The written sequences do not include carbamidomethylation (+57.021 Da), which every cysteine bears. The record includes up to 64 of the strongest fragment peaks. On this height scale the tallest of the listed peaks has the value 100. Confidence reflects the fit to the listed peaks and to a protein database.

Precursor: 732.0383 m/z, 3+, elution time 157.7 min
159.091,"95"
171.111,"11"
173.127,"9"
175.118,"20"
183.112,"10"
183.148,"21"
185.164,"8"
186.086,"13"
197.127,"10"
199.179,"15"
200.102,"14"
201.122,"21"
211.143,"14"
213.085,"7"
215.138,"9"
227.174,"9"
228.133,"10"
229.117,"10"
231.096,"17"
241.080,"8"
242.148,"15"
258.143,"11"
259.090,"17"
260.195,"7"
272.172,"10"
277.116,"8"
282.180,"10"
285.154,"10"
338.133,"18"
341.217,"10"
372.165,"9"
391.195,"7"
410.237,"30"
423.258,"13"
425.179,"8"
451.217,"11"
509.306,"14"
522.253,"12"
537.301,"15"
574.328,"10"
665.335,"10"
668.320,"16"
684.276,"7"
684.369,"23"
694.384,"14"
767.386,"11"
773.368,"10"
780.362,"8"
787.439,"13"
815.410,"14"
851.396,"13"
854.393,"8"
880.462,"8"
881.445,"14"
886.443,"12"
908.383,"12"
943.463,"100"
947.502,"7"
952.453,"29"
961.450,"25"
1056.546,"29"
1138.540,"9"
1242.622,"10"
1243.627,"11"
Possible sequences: {"EEPLAQVGQWLGAMFNYLK": "99%"}
Chemical formula: C102H152N24O28S; Calculated monoisotopic mass: 2193.0929 Da; Mass error: +0.1 ppm; Matched intensity: 64%; Bonds covered: 12 of 18; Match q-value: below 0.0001; From protein: Glycogen debranching enzyme (AGL, A0A671UFB2); Protein's organism: Sparus aurata
Fragment annotation: 943.463 -> y8; 159.091 -> imm(W); 410.237 -> PLAQ internal; 1056.546 -> y9; 684.369 -> y5; 183.148 -> PL-CO internal; 338.133 -> b3-H2O; 231.096 -> a2; 259.090 -> b2; 668.320 -> b6; 242.148 -> LGA internal; 537.301 -> y4; 211.143 -> PL internal; 815.410 -> y6; 200.102 -> AQ internal; 509.306 -> PLAQV internal; 186.086 -> GQ internal; 423.258 -> y3; 886.443 -> y7; 522.253 -> b5-H2O; 451.217 -> b4-H2O; 767.386 -> b7; 1243.627 -> y10 13C; 171.111 -> LG internal; 1242.622 -> y10; 282.180 -> PLA internal; 285.154 -> QVG internal; 228.133 -> QV internal; 1138.540 -> b10; 372.165 -> GQW internal; 241.080 -> b2-H2O; 425.179 -> FNY internal; 260.195 -> y2; 391.195 -> NYL internal

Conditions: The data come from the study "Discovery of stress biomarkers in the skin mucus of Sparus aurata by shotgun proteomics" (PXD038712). The specimen is from Sparus aurata. Proteins were proteolysed with trypsin. Spectra from Q Exactive.